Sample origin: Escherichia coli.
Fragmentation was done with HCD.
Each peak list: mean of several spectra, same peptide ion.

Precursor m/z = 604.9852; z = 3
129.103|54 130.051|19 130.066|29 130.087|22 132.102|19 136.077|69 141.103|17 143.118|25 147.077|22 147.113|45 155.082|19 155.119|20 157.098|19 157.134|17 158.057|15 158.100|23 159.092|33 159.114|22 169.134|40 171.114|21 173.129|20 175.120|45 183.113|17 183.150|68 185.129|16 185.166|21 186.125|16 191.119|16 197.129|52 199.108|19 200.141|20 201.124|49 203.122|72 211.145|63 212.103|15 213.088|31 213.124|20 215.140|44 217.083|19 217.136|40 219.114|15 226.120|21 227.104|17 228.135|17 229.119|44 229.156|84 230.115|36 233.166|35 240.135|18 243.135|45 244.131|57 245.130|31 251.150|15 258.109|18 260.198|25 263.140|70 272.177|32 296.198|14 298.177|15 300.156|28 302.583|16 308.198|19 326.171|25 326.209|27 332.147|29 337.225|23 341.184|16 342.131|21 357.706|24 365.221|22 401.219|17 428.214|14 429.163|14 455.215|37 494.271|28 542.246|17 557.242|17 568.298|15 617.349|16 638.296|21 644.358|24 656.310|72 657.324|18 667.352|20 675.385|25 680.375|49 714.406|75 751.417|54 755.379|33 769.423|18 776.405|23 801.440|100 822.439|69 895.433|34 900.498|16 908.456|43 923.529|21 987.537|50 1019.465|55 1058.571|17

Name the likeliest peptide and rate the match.
MPSPGSVVASVSPDELLK
Reliability: secure

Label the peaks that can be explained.
147.113 → y1
260.198 → y2
617.349 → y5
714.406 → y6
357.706 → y6(2+)
801.440 → y7
401.219 → y7(2+)
900.498 → y8
987.537 → y9
494.271 → y9(2+)
1058.571 → y10
557.242 → b6
656.310 → b7
755.379 → b8
129.103 → y1-18
130.087 → y1-17
638.296 → b7-18
895.433 → b10-18
657.324 → b7+i

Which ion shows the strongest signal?
The peak at m/z 801.440 is the ion y7, which here means the last 7 residues (SPDELLK), charge 1+.